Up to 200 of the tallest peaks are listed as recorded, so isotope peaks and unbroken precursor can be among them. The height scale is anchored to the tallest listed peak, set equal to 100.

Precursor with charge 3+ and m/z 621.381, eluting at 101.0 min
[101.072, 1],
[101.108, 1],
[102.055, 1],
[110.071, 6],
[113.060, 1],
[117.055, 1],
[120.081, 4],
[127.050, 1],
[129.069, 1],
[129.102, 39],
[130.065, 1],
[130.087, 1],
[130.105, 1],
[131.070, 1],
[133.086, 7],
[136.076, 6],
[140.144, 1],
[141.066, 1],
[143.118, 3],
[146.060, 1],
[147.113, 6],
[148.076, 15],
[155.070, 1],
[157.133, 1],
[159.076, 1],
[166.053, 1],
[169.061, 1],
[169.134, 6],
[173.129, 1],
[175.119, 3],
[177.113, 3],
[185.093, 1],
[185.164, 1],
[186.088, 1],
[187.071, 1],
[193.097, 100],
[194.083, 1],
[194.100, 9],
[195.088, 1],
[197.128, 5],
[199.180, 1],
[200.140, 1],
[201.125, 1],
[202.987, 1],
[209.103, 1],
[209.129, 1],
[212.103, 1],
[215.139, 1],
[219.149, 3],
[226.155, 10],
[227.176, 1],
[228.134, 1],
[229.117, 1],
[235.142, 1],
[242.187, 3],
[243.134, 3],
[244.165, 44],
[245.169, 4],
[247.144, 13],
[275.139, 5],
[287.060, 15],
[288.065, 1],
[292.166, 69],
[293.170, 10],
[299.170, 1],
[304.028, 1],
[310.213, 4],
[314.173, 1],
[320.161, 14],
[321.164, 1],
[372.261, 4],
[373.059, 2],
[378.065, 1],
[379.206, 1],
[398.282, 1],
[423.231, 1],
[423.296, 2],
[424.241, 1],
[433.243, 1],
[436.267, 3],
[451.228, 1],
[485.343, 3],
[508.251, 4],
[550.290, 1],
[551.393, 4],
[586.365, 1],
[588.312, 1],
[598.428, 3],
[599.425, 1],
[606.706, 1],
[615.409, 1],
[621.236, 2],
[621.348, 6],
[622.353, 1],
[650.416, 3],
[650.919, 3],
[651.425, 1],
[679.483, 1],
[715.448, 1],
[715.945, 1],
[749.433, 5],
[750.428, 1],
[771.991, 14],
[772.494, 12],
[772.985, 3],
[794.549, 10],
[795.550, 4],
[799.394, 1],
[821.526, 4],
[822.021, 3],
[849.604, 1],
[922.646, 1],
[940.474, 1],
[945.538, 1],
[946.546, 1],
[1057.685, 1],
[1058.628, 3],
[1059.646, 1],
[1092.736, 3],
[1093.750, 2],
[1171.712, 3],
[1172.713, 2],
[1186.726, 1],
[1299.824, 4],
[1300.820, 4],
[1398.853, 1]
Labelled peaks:
mz,ion
101.108,immonium K
102.055,immonium E
110.071,immonium H
129.102,y(1)-H2O
130.087,y(1)-NH3
130.105,y(1)-H2O iso1
136.076,immonium Y
147.113,y(1)
169.134,PV-CO internal
193.097,a(1)
194.100,a(1) iso1
195.088,HG internal
197.128,PV internal
199.180,IL-CO internal
209.103,AH internal
215.139,LE-CO internal
226.155,y(2)-H2O
227.176,IL internal
242.187,LK internal
243.134,LE internal
244.165,y(2)
245.169,y(2) iso1
292.166,a(2)
293.170,a(2) iso1
310.213,PVI internal
314.173,LEA internal
320.161,b(2)
321.164,b(2) iso1
372.261,y(3)
379.206,AHGL internal
423.296,PVIL internal
433.243,b(3)
436.267,HGLK internal
451.228,LEAH internal
485.343,y(4)
551.393,PVILK internal
598.428,y(5)
615.409,y(11)++
650.919,y(12)++
651.425,y(12)++ iso1
715.448,y(13)++
715.945,y(13)++ iso1
771.991,y(14)++
772.494,y(14)++ iso1
794.549,y(7)
795.550,y(7) iso1
821.526,y(15)++
822.021,y(15)++ iso1
922.646,y(8)
Putative peptide: (cam)-YVLEAHGLKPVILKPK
Assignment confidence: probable
Lower-ranked matches: -
Modifications: carbamidomethylation on the N-terminus
Calculated mass: 1861.1189 Da
Intensity explained: 72%
Source protein: Histidine ammonia-lyase (HAL, P42357)
Protein positions: 285-300
Neutral mass: 1861.121 Da

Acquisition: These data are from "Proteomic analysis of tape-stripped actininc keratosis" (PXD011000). The biological source of the sample is Homo sapiens. The study evaluates tape stripping of the stratum corneum as a non-invasive way to profile the skin proteome in actinic keratosis. Tape strips from lesional and normal skin of five patients were analysed by label-free LC-MS/MS, each in two technical replicate injections. Conditions of this sample: material: skin stratum corneum (tape strip); clinical group: normal skin. The proteins underwent trypsin digestion. For these measurements the instrument was Q Exactive and fragmentation was done by HCD.